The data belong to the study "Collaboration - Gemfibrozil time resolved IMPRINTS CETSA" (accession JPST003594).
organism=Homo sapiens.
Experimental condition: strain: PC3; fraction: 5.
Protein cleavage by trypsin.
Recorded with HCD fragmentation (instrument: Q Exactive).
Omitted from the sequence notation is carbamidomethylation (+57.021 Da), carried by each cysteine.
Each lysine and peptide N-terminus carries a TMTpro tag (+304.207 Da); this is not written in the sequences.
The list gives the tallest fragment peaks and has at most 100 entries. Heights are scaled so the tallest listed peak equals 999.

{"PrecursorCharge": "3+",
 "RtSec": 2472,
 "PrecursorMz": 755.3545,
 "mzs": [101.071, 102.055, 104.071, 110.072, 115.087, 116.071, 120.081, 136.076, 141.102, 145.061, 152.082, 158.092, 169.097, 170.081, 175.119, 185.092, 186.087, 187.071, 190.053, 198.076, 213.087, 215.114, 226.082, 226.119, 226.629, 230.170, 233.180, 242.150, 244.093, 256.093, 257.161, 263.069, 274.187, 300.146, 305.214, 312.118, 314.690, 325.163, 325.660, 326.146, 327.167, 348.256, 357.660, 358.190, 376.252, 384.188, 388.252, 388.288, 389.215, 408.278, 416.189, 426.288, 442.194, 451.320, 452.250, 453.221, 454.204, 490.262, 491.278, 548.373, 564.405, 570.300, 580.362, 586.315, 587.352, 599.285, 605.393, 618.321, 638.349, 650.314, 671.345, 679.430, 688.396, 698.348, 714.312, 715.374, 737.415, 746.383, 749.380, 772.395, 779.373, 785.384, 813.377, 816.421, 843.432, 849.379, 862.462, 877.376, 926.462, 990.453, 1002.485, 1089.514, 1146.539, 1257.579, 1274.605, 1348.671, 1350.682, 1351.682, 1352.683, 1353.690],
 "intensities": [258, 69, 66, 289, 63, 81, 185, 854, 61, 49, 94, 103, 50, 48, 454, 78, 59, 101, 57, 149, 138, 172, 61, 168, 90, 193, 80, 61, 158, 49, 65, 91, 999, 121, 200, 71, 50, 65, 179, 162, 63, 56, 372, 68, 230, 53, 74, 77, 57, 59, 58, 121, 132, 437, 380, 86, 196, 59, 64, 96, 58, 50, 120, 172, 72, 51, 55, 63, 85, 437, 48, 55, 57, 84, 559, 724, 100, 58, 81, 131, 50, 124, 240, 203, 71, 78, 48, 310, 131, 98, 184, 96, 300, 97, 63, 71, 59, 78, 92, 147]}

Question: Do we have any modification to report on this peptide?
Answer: Yes, it bears oxidation on M1 and oxidation on M2.

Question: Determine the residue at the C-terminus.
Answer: R (arginine).

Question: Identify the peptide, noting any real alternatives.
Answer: M(ox)M(ox)DYLQGSGETPQTDVR
Probability correct: 99%
Could also be: nothing close

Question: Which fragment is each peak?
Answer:
ion	m/z
y1	175.12
y2	274.19
y3	389.22
y4	490.26
y5	618.32
y6	715.37
y6^2	358.19
y7	816.42
y9	1002.49
y10	1089.51
y11	1146.54
y12	1274.61
b1	452.25
b2	599.29
b3	714.31
b4	877.38
b5	990.45
y1-NH3	158.09
y2-NH3	257.16
y6-NH3	698.35
y12-NH3	1257.58
b3-CH4SO	650.31
b4-CH4SO	813.38
b5-CH4SO	926.46
a4	849.38
int. TPQ	327.17
int. PQTD	442.19
Imm-Q	101.07
Imm-E	102.06
Imm-Y	136.08
cleaved tag	305.21

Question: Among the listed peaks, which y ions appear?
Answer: y1, y2, y3, y4, y5, y6, y7, y9, y10, y11 and y12.

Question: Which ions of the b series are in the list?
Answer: b1, b2, b3, b4 and b5.